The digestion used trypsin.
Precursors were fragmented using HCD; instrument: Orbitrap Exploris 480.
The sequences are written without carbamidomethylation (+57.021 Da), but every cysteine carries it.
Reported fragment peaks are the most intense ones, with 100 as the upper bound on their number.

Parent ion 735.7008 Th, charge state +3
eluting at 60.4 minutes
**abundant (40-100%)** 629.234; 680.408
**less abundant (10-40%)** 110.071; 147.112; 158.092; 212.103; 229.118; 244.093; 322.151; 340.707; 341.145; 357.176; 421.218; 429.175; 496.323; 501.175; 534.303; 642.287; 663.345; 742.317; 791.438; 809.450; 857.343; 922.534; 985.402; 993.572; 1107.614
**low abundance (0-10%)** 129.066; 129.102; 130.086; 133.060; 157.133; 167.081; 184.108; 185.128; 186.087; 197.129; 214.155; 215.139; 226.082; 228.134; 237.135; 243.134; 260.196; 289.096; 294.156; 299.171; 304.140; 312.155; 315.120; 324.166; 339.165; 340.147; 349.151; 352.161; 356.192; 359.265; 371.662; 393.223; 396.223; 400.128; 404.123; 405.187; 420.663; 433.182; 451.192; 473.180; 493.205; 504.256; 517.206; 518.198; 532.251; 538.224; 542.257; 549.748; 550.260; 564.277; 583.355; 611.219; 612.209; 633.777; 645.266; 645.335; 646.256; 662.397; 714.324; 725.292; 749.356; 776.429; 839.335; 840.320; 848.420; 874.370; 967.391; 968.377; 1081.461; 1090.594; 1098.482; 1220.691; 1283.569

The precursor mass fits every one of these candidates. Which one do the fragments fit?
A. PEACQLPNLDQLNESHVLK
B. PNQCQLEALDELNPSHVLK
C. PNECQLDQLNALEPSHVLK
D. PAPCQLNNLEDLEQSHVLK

The answer is C.

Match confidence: very high
Fragment assignments:
* 110.071 = imm. H
* 129.102 = y(1)-H2O
* 130.086 = y(1)-NH3
* 147.112 = y(1)
* 157.133 = int(AL-CO)
* 158.092 = int(NA-CO)
* 184.108 = a(2)
* 185.128 = int(AL)
* 186.087 = int(NA)
* 212.103 = b(2)
* 215.139 = int(LE-CO)
* 226.082 = int(NE-H2O)
* 228.134 = int(LN)
* 229.118 = int(LD)
* 237.135 = int(HV)
* 243.134 = int(LE)
* 244.093 = int(NE)
* 260.196 = y(2)
* 289.096 = int(CQ)
* 299.171 = int(LNA)
* 304.140 = int(PSH-H2O)
* 322.151 = int(PSH)
* 324.166 = int(SHV)
* 340.707 = y(6)++
* 341.145 = b(3)
* 356.192 = int(QLN)
* 357.176 = int(QLD)
* 359.265 = y(3)
* 396.223 = y(7)-H2O++
* 404.123 = int(NEC)
* 421.218 = int(PSHV)
* 451.192 = int(EPSH)
* 473.180 = a(4)
* 496.323 = y(4)
* 501.175 = b(4)
* 517.206 = int(CQLD)
* 534.303 = int(PSHVL)
* 583.355 = y(5)
* 611.219 = b(5)-H2O
* 612.209 = b(5)-NH3
* 629.234 = b(5)
* 662.397 = y(6)-H2O
* 680.408 = y(6)
* 714.324 = a(6)
* 725.292 = b(6)-NH3
* 742.317 = b(6)
* 791.438 = y(7)-H2O
* 809.450 = y(7)
* 839.335 = b(7)-H2O
* 840.320 = b(7)-NH3
* 857.343 = b(7)
* 922.534 = y(8)
* 967.391 = b(8)-H2O
* 968.377 = b(8)-NH3
* 985.402 = b(8)
* 993.572 = y(9)
* 1081.461 = b(9)-NH3
* 1090.594 = y(10)-NH3
* 1098.482 = b(9)
* 1107.614 = y(10)
* 1220.691 = y(11)
* 1283.569 = b(11)